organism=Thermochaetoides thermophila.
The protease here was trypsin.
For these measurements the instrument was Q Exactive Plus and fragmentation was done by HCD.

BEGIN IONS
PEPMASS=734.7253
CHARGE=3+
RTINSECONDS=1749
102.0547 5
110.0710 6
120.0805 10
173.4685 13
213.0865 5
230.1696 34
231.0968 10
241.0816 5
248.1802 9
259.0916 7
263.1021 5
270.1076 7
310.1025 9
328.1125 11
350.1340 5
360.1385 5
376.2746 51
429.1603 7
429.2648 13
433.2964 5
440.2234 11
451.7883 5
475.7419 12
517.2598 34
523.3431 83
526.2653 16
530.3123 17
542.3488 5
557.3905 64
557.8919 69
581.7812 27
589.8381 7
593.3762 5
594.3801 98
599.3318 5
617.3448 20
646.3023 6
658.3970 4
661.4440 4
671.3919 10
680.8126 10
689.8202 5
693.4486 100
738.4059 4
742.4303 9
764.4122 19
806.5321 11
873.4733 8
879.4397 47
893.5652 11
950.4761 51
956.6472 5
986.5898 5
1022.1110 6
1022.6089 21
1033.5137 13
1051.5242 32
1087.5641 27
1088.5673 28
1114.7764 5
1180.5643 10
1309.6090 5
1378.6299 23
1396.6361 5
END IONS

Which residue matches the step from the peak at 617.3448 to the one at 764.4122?
Gap: 147.0674 | Match: phenylalanine (F) | Residue mass: 147.0684

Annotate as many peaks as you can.
376.27 y1 +K(tmt), 523.34 y2 +F, 594.38 y3 +A, 693.45 y4 +V, 806.53 y5 +I, 893.57 y6 +S, 1022.61 y7 +E, 429.26 b2 +(tmt)-QA, 530.31 b3 +T, 617.34 b4 +S, 764.41 b5 +F, 879.44 b6 +D, 950.48 b7 +A, 1051.52 b8 +T, 1180.56 b9 +E, 1309.61 b10 +E, 1396.64 b11 +S, 599.33 b4-18, 1033.51 b8-18, 1378.63 b11-18, 213.09 int TE-18, 231.10 int TE, 241.08 int EE-18, 259.09 int EE, 263.10 int FD, 350.13 int SFD, 360.14 int TEE, 102.05 E immonium, 120.08 F immonium, 230.17 whole tag

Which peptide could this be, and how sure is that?
(tmt)-QATSFDATEESIVAFK(tmt)
Certainty: confident, 99%
Other contenders: nothing close

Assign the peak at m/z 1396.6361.
m/z 1396.6361 is identified as b11, representing the first 11 residues (QATSFDATEES), charge 1+.

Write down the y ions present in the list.
y1, y2, y3, y4, y5, y6 and y7.